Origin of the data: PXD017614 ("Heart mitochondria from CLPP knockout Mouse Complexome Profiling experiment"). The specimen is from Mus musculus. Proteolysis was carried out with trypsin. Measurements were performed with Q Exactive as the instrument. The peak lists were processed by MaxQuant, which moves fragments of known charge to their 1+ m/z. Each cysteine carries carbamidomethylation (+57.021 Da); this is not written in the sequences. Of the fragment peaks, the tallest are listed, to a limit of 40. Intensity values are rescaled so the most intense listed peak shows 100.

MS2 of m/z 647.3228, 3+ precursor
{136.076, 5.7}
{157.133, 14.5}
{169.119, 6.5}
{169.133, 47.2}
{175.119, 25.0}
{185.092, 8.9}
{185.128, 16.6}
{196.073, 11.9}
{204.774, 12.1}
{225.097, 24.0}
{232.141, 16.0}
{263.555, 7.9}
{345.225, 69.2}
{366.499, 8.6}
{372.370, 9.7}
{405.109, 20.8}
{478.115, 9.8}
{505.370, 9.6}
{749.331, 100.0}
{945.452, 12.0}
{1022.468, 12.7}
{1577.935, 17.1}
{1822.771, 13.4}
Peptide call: ALVSHLDGTTPVCEDIGR - probable, 90%
PTMs: only the fixed ones | Calculated mass: 1938.9469 Da | Share of listed intensity explained: 62% | Bonds covered: 6 of 17 | Protein: Cytochrome b-c1 complex subunit 1, mitochondrial (Uqcrc1, Q9CZ13) | Measured neutral mass: 1938.947 Da | Cleavage: one end was not made by the enzyme
Peak identities:
{136.076, 5.7} = n/a
{157.133, 14.5} = a2
{169.119, 6.5} = n/a
{169.133, 47.2} = n/a
{175.119, 25.0} = y1
{185.092, 8.9} = n/a
{185.128, 16.6} = b2
{196.073, 11.9} = n/a
{204.774, 12.1} = n/a
{225.097, 24.0} = int SH
{232.141, 16.0} = y2
{263.555, 7.9} = n/a
{345.225, 69.2} = y3
{366.499, 8.6} = n/a
{372.370, 9.7} = n/a
{405.109, 20.8} = int CED
{478.115, 9.8} = n/a
{505.370, 9.6} = n/a
{749.331, 100.0} = y6
{945.452, 12.0} = y8
{1022.468, 12.7} = n/a
{1577.935, 17.1} = n/a
{1822.771, 13.4} = n/a